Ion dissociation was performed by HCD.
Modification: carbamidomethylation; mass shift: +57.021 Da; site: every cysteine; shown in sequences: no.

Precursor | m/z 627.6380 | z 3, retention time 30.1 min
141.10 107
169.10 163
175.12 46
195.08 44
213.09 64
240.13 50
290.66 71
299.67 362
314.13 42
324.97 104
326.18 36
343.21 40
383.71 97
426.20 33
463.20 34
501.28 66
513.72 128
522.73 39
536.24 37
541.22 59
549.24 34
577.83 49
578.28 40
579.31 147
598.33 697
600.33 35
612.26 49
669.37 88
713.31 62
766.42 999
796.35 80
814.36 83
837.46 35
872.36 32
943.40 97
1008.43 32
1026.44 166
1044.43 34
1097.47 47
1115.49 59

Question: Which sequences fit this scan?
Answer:
#1 APAAGEDTTETAPAPGTPAR [99%]

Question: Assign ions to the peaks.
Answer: 141.10: a2, 169.10: b2, 175.12: y1, 240.13: b3, 290.66: y6-H2O²⁺, 299.67: y6²⁺, 326.18: y3-NH3, 343.21: y3, 383.71: y8²⁺, 426.20: internal PAAGE, 501.28: y5, 541.22: internal PAAGED, 598.33: y6, 612.26: b7, 669.37: y7, 713.31: b8, 766.42: y8, 796.35: b9-H2O, 814.36: b9, 837.46: y9, 943.40: b10, 1026.44: b11-H2O, 1097.47: b12-H2O, 1115.49: b12

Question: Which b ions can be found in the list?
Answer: b2, b3, b7, b8, b9, b10 and b12.